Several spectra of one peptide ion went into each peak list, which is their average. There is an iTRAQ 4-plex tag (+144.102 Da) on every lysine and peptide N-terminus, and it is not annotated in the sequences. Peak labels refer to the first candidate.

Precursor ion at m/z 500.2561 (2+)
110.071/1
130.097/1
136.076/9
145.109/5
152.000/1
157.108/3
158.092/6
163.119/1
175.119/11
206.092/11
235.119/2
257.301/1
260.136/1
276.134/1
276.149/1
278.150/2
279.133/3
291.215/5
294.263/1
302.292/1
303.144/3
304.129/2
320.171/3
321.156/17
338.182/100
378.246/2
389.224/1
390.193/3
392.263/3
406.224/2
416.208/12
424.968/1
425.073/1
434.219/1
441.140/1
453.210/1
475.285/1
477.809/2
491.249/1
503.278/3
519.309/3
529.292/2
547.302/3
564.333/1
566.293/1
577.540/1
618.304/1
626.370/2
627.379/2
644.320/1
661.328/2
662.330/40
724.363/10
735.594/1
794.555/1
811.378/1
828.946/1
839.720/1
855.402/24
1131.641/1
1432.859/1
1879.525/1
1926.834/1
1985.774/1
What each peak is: 175.119 y1, 338.182 y2, 453.210 y3, 566.293 y4, 724.363 y6, 276.149 b1, 434.219 b3, 547.302 b4, 662.330 b5, 157.108 y1-H2O, 158.092 y1-NH3, 320.171 y2-H2O, 321.156 y2-NH3, 416.208 b3-H2O, 529.292 b4-H2O, 644.320 b5-H2O, 406.224 a3, 519.309 a4, 491.249 prec-H2O++, 136.076 immonium Y, 145.109 cleaved tag
Sequence: MGTIDYR
Reliability: near certain, 99%
Elemental formula: C40[13C]3H70N11[15N]O13S
Theoretical neutral mass: 998.4977 Da
Matched intensity: 70%
Bonds covered: 5 of 6
Order taken from the database: G2-T3

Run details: The sample material stems from Plasmodium falciparum. Fragmented by HCD.